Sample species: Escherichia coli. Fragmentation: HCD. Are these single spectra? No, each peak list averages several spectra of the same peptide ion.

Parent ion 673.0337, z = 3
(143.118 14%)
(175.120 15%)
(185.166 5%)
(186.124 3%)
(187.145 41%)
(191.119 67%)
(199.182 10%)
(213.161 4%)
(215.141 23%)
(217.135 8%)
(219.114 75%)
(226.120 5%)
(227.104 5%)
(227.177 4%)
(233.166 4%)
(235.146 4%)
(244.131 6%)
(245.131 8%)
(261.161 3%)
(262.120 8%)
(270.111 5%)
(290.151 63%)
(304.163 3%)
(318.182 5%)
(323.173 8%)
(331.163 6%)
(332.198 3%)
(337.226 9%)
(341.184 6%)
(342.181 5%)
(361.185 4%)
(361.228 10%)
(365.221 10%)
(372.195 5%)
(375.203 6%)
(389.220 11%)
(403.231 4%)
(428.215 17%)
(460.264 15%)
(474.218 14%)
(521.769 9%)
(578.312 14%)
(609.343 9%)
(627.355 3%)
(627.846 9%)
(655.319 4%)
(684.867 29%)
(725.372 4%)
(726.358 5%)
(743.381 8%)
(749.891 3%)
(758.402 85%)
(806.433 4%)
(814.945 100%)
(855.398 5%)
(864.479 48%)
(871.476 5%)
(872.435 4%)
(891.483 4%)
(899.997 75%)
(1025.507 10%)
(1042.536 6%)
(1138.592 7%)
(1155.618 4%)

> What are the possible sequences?
AFAVLFNVLGIEAPDRER - near certain

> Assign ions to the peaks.
- y1, 175.120
- int. VL-CO, 185.166
- a2, 191.119
- int. VL, 213.161
- b2, 219.114
- int. LF-CO, 233.166
- int. LF, 261.161
- int. FN, 262.120
- b3, 290.151
- y2, 304.163
- int. FAV, 318.182
- int. FNV, 361.185
- a4, 361.228
- y6(2+), 372.195
- int. LFN, 375.203
- b4, 389.220
- y3, 460.264
- y9(2+), 521.769
- y10(2+), 578.312
- y11(2+), 627.846
- y5-NH3, 655.319
- y12(2+), 684.867
- y6-H2O, 725.372
- y6-NH3, 726.358
- y6, 743.381
- y13-NH3(2+), 749.891
- y13(2+), 758.402
- y14-NH3(2+), 806.433
- y14(2+), 814.945
- y7-NH3, 855.398
- y15(2+), 864.479
- y16-NH3(2+), 891.483
- y16(2+), 899.997
- y9-NH3, 1025.507
- y9, 1042.536
- y10-NH3, 1138.592
- y10, 1155.618

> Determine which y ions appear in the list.
y1, y2, y3, y6, y9, y10, y11, y12, y13, y14, y15 and y16.

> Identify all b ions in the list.
b2, b3 and b4.

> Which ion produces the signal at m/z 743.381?
At m/z 743.381: y6, corresponding to the last 6 residues (APDRER), charge 1+.